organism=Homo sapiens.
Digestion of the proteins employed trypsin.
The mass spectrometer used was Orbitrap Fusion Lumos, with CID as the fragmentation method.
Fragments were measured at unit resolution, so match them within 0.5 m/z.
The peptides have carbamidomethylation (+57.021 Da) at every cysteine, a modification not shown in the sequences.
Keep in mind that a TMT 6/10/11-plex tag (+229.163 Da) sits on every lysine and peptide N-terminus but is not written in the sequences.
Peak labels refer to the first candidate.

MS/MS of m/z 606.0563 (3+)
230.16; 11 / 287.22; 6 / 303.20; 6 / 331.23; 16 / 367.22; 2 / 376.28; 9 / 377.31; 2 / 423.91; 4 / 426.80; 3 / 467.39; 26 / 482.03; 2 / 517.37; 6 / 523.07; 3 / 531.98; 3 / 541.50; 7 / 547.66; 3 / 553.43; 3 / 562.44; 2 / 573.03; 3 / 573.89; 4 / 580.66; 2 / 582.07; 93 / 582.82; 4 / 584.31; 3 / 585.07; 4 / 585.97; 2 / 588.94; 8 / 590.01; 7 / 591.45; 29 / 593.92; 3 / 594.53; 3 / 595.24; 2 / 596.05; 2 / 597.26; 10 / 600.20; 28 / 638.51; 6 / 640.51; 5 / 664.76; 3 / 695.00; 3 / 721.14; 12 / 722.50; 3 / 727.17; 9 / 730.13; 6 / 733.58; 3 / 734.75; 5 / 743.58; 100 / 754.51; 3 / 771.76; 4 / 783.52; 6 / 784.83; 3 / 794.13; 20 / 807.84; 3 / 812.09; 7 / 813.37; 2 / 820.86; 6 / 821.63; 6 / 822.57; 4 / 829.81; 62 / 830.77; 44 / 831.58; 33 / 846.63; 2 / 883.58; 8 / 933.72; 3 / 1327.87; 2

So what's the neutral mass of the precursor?
1815.147 Da, obtained as 3 × (m/z − 1.00728).

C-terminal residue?
Lysine, K.

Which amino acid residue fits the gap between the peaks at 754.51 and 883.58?
The separation is 129.07, consistent with glutamate (E) at residue mass 129.04.

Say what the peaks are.
ion	m/z
y1	376.28
y2	733.58
y3	846.63
y3^2	423.91
y4	933.72
y4^2	467.39
y5^2	531.98
y6^2	588.94
y7^2	638.51
y8^2	695.00
y9^2	743.58
b1	331.23
b3	541.50
b4	640.51
b5	754.51
b6	883.58
b9^2	721.14
a1	303.20
parent-18^3	600.20
y1+i	377.31

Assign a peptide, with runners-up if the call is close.
TPLVNESLKK
How sure: 0.99
Next best: none close